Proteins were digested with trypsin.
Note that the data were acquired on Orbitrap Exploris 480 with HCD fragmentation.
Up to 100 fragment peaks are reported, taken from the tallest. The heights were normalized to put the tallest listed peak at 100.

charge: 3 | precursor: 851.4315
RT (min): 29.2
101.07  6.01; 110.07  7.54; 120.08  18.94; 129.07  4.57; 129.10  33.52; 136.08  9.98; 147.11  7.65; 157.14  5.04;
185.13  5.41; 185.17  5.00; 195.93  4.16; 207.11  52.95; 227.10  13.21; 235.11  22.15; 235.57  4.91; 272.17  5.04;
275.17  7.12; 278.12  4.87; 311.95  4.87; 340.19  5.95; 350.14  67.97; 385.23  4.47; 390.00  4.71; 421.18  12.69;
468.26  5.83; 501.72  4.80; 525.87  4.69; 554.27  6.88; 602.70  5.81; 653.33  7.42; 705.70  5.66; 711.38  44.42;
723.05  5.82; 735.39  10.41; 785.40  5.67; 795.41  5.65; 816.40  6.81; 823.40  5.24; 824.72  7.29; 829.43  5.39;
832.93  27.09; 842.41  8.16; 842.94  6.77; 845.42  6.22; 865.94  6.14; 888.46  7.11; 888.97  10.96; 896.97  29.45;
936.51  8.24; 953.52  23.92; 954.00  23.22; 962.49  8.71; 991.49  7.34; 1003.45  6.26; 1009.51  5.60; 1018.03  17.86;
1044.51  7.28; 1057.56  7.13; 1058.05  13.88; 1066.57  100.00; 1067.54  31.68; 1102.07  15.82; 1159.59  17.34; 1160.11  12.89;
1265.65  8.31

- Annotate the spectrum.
  147.11 -> y1+ +K, 275.17 -> y2+ +Q, 936.51 -> y7+, 1265.65 -> y10+ +TID, 832.93 -> y14++, 896.97 -> y15++ +Q, 953.52 -> y16++ +L, 1018.03 -> y17++ +E, 1066.57 -> y18++ +P, 1102.07 -> y19++ +A, 1159.59 -> y20++ +D, 235.11 -> b2+ +SF, 350.14 -> b3+ +D, 421.18 -> b4+ +A, 129.10 -> y1-H2O+, 795.41 -> y13-H2O++, 888.46 -> y15-NH3++, 1009.51 -> y17-NH3++, 1057.56 -> y18-H2O++, 1058.05 -> y18-NH3++, 207.11 -> a2+, 845.42 -> parent-H2O+++, 227.10 -> int. PE, 340.19 -> int. PEL, 653.33 -> int. PELQGQ, 101.07 -> Imm-Q, 120.08 -> Imm-F, 136.08 -> Imm-Y, 888.97 -> y15-NH3++ iso1

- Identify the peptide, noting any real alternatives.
  SFDAPELQGQTITIDRDYVQQK
Confidence in the match: 0.99
Other candidates: none

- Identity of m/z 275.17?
  m/z 275.17 is due to y2+, that is, the last 2 residues (QK), charge 1+.